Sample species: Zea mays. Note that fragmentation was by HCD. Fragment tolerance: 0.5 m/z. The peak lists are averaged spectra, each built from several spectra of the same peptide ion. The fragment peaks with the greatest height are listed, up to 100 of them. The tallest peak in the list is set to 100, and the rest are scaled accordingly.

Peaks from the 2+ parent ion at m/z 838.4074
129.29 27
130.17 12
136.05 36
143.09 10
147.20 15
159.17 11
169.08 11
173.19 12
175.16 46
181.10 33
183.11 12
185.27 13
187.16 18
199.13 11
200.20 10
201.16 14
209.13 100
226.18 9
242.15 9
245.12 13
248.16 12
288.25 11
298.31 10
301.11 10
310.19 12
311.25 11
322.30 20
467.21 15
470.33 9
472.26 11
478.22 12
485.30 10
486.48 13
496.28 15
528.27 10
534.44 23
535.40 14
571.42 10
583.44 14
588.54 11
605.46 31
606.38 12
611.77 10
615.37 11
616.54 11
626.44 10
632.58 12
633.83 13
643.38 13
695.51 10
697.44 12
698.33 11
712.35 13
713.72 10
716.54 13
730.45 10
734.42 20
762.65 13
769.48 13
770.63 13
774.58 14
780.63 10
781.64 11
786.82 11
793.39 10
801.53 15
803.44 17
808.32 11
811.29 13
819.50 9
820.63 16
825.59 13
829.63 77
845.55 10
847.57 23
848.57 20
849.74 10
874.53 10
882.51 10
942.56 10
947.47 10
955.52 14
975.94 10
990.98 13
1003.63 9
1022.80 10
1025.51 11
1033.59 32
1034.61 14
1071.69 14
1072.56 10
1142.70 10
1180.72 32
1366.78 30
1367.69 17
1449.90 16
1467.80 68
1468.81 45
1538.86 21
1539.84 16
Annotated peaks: 175.16 (y1); 534.44 (y4); 605.46 (y5); 734.42 (y6); 847.57 (y7); 1033.59 (y9); 1180.72 (y10); 1366.78 (y12); 1467.80 (y13); 1538.86 (y14); 209.13 (b2); 310.19 (b3); 496.28 (b5); 643.38 (b6); 730.45 (b7); 942.56 (b9); 1071.69 (b10); 1142.70 (b11); 478.22 (b5-H2O); 712.35 (b7-H2O); 181.10 (a2); 615.37 (a6); 801.53 (a8); 829.63 (precursor-H2O++); 606.38 (y5 isotope); 1034.61 (y9 isotope); 1072.56 (b10 isotope); 1367.69 (y12 isotope); 1468.81 (y13 isotope); 1539.84 (y14 isotope)
Best candidate: HATGEFSVIEAPFDR (0.99)
Formula: C75H110N20O24
Explained intensity: 47%
Cleavages seen: 11 of 14